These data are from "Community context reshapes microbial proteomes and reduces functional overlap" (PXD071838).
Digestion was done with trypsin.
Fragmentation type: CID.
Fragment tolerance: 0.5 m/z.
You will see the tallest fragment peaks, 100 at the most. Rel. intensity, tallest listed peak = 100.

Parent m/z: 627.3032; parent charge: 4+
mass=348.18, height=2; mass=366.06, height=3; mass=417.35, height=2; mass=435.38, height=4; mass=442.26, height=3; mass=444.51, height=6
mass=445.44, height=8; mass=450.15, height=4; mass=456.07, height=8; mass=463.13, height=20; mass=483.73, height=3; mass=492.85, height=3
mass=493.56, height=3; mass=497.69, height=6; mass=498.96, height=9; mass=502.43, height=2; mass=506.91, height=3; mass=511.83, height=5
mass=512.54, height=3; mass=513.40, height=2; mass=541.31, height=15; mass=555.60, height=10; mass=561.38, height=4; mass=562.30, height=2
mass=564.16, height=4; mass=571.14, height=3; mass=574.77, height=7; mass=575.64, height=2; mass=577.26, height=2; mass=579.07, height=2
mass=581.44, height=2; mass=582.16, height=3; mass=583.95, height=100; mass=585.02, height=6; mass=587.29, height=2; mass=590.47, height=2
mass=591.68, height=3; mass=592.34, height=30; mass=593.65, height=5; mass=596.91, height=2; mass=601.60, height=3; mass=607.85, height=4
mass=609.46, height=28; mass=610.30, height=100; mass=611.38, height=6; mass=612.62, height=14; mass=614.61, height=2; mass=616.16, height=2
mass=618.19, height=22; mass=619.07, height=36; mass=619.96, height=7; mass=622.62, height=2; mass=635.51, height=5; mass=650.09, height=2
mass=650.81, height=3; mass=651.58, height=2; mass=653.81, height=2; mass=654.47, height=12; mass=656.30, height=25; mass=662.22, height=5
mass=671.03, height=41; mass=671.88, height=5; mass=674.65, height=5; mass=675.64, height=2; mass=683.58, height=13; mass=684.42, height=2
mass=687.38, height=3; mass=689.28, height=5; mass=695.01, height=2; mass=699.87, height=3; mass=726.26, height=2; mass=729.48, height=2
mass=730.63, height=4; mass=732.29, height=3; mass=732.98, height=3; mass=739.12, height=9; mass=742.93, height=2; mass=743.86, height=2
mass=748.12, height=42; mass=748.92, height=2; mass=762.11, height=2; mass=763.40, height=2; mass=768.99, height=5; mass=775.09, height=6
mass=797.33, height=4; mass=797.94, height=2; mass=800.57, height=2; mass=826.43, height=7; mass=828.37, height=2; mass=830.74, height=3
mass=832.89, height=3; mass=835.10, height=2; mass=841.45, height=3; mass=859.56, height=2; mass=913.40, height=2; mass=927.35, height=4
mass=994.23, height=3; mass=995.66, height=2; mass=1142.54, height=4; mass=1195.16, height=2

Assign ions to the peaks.
442.26 is b4 | 498.96 is y13+++ | 541.31 is b5 | 555.60 is y9++ or y15-NH3+++ | 583.95 is y10++ | 610.30 is y11-H2O++ | 612.62 is y17-H2O+++ or y17-NH3+++ | 619.07 is y11++ | 654.47 is b6 | 656.30 is y18+++ | 671.03 is b13++ | 683.58 is y12++ | 739.12 is y13-H2O++ | 748.12 is y13++ | 826.43 is b8 | 859.56 is y7 | 913.40 is b9

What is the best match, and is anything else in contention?
1. ALQEVLGDSVEQAGSYQDPDKTR [probable, 90%]

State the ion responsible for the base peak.
m/z: 610.30 | Ion: y11-H2O++ | Description: the last 11 residues (AGSYQDPDKTR), charge 2+ after loss of water

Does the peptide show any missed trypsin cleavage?
1, located after K21.

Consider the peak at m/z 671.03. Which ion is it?
The signal at m/z 671.03 is annotated b13++: the first 13 residues (ALQEVLGDSVEQA), charge 2+.

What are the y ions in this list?
y7, y10, y11, y12, y13 and y18.